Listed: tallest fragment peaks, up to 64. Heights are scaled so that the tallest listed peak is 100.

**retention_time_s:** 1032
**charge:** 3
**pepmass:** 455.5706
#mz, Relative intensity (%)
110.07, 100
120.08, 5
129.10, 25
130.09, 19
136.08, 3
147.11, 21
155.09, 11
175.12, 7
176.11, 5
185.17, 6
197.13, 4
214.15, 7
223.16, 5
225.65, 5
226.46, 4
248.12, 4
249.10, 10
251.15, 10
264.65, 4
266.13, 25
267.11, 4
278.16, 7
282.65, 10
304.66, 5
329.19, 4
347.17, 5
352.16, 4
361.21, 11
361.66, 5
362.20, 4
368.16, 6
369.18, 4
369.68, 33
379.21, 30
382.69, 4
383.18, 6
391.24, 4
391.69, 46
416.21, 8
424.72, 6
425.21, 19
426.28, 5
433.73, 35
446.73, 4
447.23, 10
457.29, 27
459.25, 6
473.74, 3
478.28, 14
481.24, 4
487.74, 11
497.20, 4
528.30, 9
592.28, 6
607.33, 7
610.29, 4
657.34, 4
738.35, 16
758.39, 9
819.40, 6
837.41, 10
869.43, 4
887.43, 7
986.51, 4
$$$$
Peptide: HQIVETEHLMK - near certain, 99%
Theoretical neutral mass: 1363.6918 Da | Mass error: -1.4 ppm | Explained intensity: 52% | Bond coverage: 9 of 10
Annotation: imm. H (110.07) | y1-H2O (129.10) | y1-NH3 (130.09) | y1 (147.11) | internal-HL-CO (223.16) | b2-H2O (248.12) | b2-NH3 (249.10) | internal-HL (251.15) | y4++ (264.65) | b2 (266.13) | internal-EH (267.11) | y2 (278.16) | internal-TEH (368.16) | b3 (379.21) | y3 (391.24) | b4 (478.28) | internal-TEHL (481.24) | b8++ (487.74) | internal-ETEH (497.20) | y4 (528.30) | b5 (607.33) | y5 (657.34) | y6 (758.39) | b7-H2O (819.40) | b7 (837.41) | y7-H2O (869.43) | y7 (887.43) | y8 (986.51)

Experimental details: Enzyme: trypsin. For these spectra the fragmentation method was HCD.